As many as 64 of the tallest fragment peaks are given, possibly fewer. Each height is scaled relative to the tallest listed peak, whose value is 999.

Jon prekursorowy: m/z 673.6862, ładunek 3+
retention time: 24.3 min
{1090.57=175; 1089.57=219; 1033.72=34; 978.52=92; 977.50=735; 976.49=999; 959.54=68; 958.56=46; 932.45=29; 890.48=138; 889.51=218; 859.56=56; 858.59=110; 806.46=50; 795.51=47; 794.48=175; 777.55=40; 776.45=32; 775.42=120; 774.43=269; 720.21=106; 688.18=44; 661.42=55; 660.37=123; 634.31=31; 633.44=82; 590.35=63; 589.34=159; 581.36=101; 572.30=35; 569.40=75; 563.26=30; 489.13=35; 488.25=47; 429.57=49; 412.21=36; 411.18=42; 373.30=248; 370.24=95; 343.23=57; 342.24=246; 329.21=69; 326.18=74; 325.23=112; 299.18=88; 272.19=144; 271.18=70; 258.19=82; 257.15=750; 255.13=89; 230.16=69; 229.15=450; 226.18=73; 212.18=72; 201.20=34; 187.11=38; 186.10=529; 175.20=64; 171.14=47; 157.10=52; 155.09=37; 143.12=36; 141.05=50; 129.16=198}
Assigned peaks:
y1 +R 175.20
y5 633.44
y7 +PQ 858.59
y13²⁺ 720.21
y14²⁺ +D 777.55
b2 +VA 171.14
b3 +T 272.19
b4 +G 329.21
b8 806.46
b10 +VA 976.49
b11 +G 1033.72
y1-H2O 157.10
b6-H2O 563.26
b7-H2O 660.37
b10-H2O 958.56
b10-NH3 959.54
a2 143.12
b6 or b12²⁺ 581.36
y5 iso1 634.31
b7-H2O iso1 661.42
y7 iso1 859.56
b10 iso1 977.50
Proposed sequence: VATGHDPQVAGKPQPTLM[+15.9949]R
Confidence in the match: very high
Modified residues: oxidation on M18
Calculated monoisotopic mass: 2018.0367 Da
Mass error: +0.0 ppm
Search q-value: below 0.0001
Taxon: Mycolicibacterium smegmatis
Stretches of unproven order: V1-A2, P7-Q8, V9-A10, P13-Q14, P15-M18

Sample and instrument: Taxonomy: Mycolicibacterium smegmatis. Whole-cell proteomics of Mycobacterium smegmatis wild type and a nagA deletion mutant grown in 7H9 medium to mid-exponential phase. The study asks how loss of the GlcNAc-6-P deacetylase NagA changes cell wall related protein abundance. Recorded for this sample: material: whole cells; medium: Middlebrook 7H9; time: mid-exponential phase (OD600 0.8); genotype: wild type. Digested with trypsin. Tandem mass spectra were obtained on Orbitrap Fusion. Fragment tolerance: 0.5 m/z.